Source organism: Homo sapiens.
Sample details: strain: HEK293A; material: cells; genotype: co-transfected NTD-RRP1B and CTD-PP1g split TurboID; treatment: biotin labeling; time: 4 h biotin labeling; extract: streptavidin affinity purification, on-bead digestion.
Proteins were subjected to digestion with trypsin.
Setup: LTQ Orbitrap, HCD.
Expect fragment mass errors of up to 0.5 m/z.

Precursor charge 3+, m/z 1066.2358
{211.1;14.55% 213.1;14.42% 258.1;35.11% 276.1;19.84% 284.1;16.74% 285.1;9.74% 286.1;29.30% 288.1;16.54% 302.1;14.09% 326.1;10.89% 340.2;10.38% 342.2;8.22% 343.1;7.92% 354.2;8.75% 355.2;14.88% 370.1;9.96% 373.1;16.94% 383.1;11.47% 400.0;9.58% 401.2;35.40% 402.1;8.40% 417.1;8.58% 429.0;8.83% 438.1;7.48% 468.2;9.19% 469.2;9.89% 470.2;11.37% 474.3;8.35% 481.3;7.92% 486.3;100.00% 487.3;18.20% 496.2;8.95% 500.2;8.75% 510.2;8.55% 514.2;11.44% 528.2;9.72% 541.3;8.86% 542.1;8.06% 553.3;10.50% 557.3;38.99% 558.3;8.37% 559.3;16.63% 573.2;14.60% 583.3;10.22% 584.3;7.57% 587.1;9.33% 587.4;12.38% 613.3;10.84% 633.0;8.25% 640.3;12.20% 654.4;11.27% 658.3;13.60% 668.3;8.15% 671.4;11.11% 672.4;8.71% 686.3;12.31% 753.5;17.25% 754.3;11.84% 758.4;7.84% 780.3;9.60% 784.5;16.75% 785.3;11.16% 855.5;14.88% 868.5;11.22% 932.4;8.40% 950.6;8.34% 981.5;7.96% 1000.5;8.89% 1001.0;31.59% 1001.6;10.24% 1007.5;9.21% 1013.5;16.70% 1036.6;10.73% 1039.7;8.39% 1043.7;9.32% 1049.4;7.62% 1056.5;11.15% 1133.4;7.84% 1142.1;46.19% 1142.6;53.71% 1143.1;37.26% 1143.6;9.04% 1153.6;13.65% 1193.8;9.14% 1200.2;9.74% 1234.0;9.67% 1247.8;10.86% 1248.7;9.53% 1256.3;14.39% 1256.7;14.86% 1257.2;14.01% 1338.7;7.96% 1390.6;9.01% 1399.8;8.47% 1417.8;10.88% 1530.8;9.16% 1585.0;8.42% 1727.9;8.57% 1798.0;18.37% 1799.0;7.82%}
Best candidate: VWDDGIIDPADTRLVLGLSFSAALNAPIEK (firm, 99%)
Formula: C145H230N36O45
Calculated mass: 3195.6816 Da
Precursor error: +1.2 ppm
Explained intensity: 41%
Bond coverage: 15 of 29
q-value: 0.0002
Protein match: Methylcrotonoyl-CoA carboxylase beta chain, mitochondrial (MCCC2, Q9HCC0)
Protein positions: 526-555
Taxon: Homo sapiens
Observed mass: 3195.686 Da
Order not fixed by the main ion series: V1-W2, D4-G5, I7-D8, P9-D11, T12-V15, G17-F20, S21-A22, P27-I28, E29-K30
Explained peaks: 486.3 y4 | 1142.6 y22++ | 557.3 y5 | 401.2 b3 | 258.1 a2 | 1001.0 y19++ | 286.1 b2 | 276.1 y2 | 487.3 y4 isotope | 373.1 a3 | 784.5 y7 | 1013.5 y10 | 855.5 y8 | 573.2 b5 | 1256.3 y24++ | 658.3 a6 | 686.3 b6 | 383.1 b3-H2O | 654.4 y6-NH3 | 671.4 y6 | 1417.8 y14 | 1530.8 y15 | 402.1 b3 isotope | 558.3 y5 isotope | 668.3 b6-H2O | 1133.4 y22-H2O++